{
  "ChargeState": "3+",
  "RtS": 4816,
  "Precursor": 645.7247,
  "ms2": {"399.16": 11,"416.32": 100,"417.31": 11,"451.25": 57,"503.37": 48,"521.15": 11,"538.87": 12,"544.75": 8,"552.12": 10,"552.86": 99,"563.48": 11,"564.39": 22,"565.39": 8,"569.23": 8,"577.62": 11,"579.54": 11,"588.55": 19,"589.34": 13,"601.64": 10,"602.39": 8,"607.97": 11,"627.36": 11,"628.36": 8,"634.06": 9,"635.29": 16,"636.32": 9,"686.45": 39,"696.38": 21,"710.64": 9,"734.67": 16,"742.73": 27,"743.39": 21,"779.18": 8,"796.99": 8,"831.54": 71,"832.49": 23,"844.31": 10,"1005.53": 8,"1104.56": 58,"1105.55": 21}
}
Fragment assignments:
y5++ 416.32
b8++ 552.86
y5 831.54
b8 1104.56
y1 451.25
b7++ 503.37
b11++ 686.45
y5 isotope 832.49
y2 564.39
b12++ 743.39
b8 isotope 1105.55
y3 635.29
b9++ 601.64
y8++ 552.12
b7 1005.53
y2 isotope 565.39
Best hit: (tmtpro)-AAC(cam)LLDGVPVALK(tmtpro) [secure]
PTMs: a TMTpro tag on the N-terminus, carbamidomethylation on C3 and a TMTpro tag on K13
Precursor error: +0.1 ppm
Intensity explained: 69%
Backbone bonds with an ion: 7 of 12
Protein match: Serine/threonine-protein kinase Nek7 (NEK7, Q8TDX7)
Position in protein: 51-63
Neutral mass: 1934.152 Da
Order taken from the database: A1-L5, D6-G7

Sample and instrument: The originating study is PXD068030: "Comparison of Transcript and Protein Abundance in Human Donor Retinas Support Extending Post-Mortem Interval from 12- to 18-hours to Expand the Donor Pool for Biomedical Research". The biological source of the sample is Homo sapiens. Proteins were cut into peptides with trypsin. Precursors were fragmented using CID; instrument: Orbitrap Eclipse. Fragment masses are of low resolution, good to about 0.5 m/z.